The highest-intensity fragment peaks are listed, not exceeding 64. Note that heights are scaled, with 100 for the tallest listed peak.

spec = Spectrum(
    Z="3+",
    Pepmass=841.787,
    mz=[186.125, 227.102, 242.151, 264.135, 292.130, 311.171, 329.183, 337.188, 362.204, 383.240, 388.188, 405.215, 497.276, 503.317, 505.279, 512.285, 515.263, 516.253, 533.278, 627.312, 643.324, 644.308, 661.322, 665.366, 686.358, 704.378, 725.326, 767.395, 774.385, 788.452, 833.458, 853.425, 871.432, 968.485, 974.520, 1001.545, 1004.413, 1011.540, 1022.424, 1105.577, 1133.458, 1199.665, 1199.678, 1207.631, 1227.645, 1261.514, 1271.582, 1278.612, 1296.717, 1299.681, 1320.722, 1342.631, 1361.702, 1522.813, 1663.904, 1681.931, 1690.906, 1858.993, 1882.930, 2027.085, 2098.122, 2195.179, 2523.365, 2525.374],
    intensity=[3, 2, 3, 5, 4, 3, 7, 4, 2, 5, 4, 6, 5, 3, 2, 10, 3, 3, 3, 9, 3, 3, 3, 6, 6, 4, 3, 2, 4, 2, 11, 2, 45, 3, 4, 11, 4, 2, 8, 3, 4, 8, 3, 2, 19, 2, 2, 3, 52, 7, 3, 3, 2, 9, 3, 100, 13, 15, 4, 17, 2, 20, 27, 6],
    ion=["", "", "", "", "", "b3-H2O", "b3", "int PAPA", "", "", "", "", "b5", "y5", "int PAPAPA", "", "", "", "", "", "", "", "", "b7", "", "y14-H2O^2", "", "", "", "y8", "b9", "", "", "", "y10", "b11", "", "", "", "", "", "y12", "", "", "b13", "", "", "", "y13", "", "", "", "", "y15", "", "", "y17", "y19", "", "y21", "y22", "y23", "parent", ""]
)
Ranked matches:
1) KAEPAPAPAPAPEPPKADAVDLSGVK, fairly high, 90%
Modified residues: none; Monoisotopic mass: 2522.3381 Da; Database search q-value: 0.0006; Protein match: Myosin, light chain 1, alkali; skeletal, fast (myl1, Q6P0G6); Location: 15-40; Species: Danio rerio; Observed mass: 2522.339 Da; Order not shown by the fragments: K1-E3, P6-A7, P8-A9, P10-A11, P12-E13, P15-K16, A17-D18, A19-D21, L22-K26

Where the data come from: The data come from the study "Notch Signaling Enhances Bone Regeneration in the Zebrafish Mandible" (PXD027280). Source species: Danio rerio. The sample: material: regenerating mandible tissue. Proteolysis was carried out with trypsin. Instrument: Q Exactive HF. Peaks come from MaxQuant's processed lists, in which most multiply charged fragments are given as 1+.